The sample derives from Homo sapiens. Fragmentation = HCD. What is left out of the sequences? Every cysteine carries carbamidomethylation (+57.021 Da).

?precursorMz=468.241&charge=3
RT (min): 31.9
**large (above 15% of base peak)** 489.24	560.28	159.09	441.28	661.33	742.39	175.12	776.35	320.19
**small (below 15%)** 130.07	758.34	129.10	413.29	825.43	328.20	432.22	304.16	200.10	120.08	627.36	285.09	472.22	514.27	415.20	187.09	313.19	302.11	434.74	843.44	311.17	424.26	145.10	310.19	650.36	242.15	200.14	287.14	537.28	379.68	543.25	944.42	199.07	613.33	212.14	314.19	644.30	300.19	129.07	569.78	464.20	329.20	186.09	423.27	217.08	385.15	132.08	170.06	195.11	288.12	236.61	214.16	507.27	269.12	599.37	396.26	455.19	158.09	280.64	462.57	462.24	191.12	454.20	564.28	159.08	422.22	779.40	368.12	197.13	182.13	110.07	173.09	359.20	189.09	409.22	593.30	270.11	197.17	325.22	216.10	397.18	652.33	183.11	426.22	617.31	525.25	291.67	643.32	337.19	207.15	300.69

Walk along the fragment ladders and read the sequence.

The precursor ion at m/z 468.241 carries charge 3+, so its neutral mass is 1401.701 Da.

y series read C-terminus first; origin at water plus a proton (19.018):
y1 175.12: +156.10 = R
y2 304.16: +129.04 = E
y3 432.22: +128.06 = Q
y4 489.24: +57.02 = G
y5 560.28: +71.04 = A
y6 661.33: +101.05 = T
y7 776.35: +115.02 = D
End of the y ladder to MH+: 626.36 = unidentified residues

b series, read from the N-terminus, beginning at a proton (1.007):
b2 200.14: +199.13 = tentatively A + K, order unknown
b3 328.20: +128.06 = Q
b4 441.28: +113.08 = L/I
b5 627.36: +186.08 = W
b6 742.39: +115.03 = D
b7 843.44: +101.05 = T

So far the sequence reads [199.13]QLWDTAGQER, with masses in place of the unread parts. Any L could be I.

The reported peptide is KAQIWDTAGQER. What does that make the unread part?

KA weighs 199.132, for the gap of 199.13.
The peptide's calculated mass is 1401.700 Da.

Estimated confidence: very strong
Matched peaks:
489.24: y4
560.28: y5
159.09: Imm-W
441.28: b4
661.33: y6
742.39: b6
175.12: y1
776.35: y7
758.34: y7-H2O
413.29: a4
825.43: b7-H2O
328.20: b3
432.22: y3
304.16: y2
200.10: int. AQ
627.36: b5
472.22: y4-NH3
415.20: y3-NH3
313.19: int. AQI
302.11: int. WD
843.44: b7
311.17: b3-NH3
424.26: b4-NH3
145.10: int. TA-CO
310.19: b3-H2O
242.15: int. QI
200.14: b2
287.14: y2-NH3
379.68: y7-H2O++
543.25: y5-NH3
944.42: y8-H2O
199.07: int. DT-H2O
212.14: b4-H2O++
314.19: b5++
644.30: y6-NH3
129.07: int. AG
186.09: int. GQ
423.27: b4-H2O
217.08: int. DT
288.12: int. DTA
236.61: y4-NH3++
214.16: int. QI-CO
599.37: a5
158.09: y1-NH3
280.64: y5++
462.57: precursor-H2O+++ 13C
462.24: precursor-H2O+++
422.22: b7++
182.13: b2-H2O
173.09: int. TA
189.09: int. DT-CO
270.11: int. DTA-H2O
183.11: b2-NH3
643.32: y6-H2O